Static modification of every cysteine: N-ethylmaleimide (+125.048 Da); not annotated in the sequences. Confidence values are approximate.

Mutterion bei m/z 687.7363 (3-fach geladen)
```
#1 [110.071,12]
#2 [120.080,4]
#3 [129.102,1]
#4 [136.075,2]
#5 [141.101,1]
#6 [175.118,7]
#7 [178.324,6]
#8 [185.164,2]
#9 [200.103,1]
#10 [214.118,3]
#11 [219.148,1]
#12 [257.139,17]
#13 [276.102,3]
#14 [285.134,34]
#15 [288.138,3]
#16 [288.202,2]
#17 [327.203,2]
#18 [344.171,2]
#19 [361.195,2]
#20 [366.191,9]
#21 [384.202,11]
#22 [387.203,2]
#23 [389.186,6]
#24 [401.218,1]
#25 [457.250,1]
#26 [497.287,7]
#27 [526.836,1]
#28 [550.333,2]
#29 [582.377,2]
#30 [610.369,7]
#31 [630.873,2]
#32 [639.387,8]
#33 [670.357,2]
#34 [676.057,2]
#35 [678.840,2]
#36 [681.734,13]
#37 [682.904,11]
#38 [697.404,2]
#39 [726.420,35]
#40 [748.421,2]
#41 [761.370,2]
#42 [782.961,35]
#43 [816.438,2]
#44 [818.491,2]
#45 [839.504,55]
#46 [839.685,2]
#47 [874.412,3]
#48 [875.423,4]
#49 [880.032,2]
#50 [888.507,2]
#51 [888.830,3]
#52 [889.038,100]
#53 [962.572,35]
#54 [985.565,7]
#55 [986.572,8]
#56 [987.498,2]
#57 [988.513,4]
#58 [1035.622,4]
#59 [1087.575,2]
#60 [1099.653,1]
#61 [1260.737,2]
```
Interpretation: HFVLLSSPQPTSLRPLLR
Probability: 0.99
Calculated monoisotopic mass: 2060.1895 Da
Precursor mass error: -1.2 ppm
Matched intensity: 82%
Annotated peaks: 175.118 y1, 288.202 y2, 526.836 y9^2, 639.387 y11^2, 682.904 y12^2, 726.420 y13^2, 782.961 y14^2, 839.504 y15^2, 889.038 y16^2, 962.572 y17^2, 285.134 b2, 384.202 b3, 497.287 b4, 610.369 b5, 697.404 b6, 1035.622 y9-NH3, 1260.737 y11-NH3, 630.873 y11-NH3^2, 880.032 y16-H2O^2, 366.191 b3-H2O, 257.139 a2, 582.377 a5, 681.734 parent-H2O^3, 110.071 immonium H, 120.080 immonium F

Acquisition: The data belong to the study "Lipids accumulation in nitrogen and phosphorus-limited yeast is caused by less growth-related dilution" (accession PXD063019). Species in the dataset: Yarrowia lipolytica and Rhodotorula toruloides. Sample conditions: strain: IFO0880; material: cells; method: label-free data-dependent acquisition, Orbitrap Fusion Lumos. Cleavage enzyme: trypsin. Fragmentation = HCD.